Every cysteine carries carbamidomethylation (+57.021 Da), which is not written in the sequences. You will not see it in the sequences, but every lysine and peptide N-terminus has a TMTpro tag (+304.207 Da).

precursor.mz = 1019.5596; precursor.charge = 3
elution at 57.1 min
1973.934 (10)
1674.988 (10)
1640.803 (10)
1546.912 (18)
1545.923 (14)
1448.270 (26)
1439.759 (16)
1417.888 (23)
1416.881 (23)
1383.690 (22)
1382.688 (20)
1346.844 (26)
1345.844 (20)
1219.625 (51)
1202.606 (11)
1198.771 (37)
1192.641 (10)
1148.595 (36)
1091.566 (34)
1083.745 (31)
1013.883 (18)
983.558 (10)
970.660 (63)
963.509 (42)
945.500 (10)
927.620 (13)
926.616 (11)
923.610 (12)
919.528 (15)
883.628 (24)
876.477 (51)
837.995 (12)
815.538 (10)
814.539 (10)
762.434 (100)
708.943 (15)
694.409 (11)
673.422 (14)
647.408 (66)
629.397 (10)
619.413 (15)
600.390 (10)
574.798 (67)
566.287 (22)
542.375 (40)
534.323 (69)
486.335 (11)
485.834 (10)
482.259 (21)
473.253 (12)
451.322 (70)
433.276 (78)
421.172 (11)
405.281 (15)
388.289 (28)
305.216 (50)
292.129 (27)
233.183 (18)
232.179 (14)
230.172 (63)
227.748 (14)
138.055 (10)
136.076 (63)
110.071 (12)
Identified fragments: 451.322 y1 +K, 883.628 y2 +K, 970.660 y3 +S, 485.834 y3++, 1083.745 y4 +I, 542.375 y4++, 1198.771 y5 +D, 1345.844 y6 +F, 673.422 y6++, 1416.881 y7 +A, 708.943 y7++, 1545.923 y8 +E, 433.276 b1 +Q, 534.323 b2 +T, 647.408 b3 +I, 762.434 b4 +D, 876.477 b5 +N, 963.509 b6 +S, 1091.566 b7 +Q, 1148.595 b8 +G, 1219.625 b9 +A, 1382.688 b10 +Y, 629.397 b3-H2O, 945.500 b6-H2O, 1202.606 b9-NH3, 405.281 a1, 619.413 a3, 292.129 int. YQ, 421.172 int. YQE, 136.076 imm Y, 305.216 intact tag, 486.335 y3++ iso1, 1346.844 y6 iso1, 1383.690 b10 iso1, 1417.888 y7 iso1
Possible peptides:
1. QTIDNSQGAYQEAFDISKK isolated at M+1, 0.85
2. another sequence or form, 0.15
Modifications: only the fixed ones; Species: Homo sapiens; Precursor neutral mass: 3055.657 Da (M+1 peak); Stretches of unproven order: none

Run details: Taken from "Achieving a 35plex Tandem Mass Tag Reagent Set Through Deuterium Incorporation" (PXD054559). Sampled organism(s): Homo sapiens. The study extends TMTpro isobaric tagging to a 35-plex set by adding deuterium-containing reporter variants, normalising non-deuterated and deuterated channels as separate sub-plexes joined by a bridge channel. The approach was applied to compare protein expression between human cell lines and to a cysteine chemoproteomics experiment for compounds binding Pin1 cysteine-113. Conditions of this sample: material: cells. Peptides were generated by digestion with trypsin. Peptide fragmentation: HCD.